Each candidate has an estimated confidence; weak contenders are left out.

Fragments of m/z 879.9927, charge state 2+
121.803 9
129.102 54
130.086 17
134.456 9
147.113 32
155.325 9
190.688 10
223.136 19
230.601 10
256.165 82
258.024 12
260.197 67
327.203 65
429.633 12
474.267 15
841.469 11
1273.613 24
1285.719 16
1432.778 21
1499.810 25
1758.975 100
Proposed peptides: {"(carb)-VIAFLDGDRAGDLILK": "40%"}
Observed mass: 1757.971 Da
Assigned peaks:
121.803 9 unknown
129.102 54 y1-H2O+
130.086 17 y1-NH3+
134.456 9 unknown
147.113 32 y1+
155.325 9 unknown
190.688 10 unknown
223.136 19 unknown
230.601 10 unknown
256.165 82 b2+
258.024 12 unknown
260.197 67 y2+
327.203 65 b3+
429.633 12 unknown
474.267 15 b4+
841.469 11 unknown
1273.613 24 b12+
1285.719 16 y12+
1432.778 21 y13+
1499.810 25 unknown
1758.975 100 p+

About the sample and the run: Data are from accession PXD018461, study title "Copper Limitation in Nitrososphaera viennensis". The sample is from Nitrososphaera viennensis EN76. The protein sample was treated with trypsin for digestion. The spectra were recorded on Q Exactive Plus. Peaks come from MaxQuant's processed lists, in which most multiply charged fragments are given as 1+.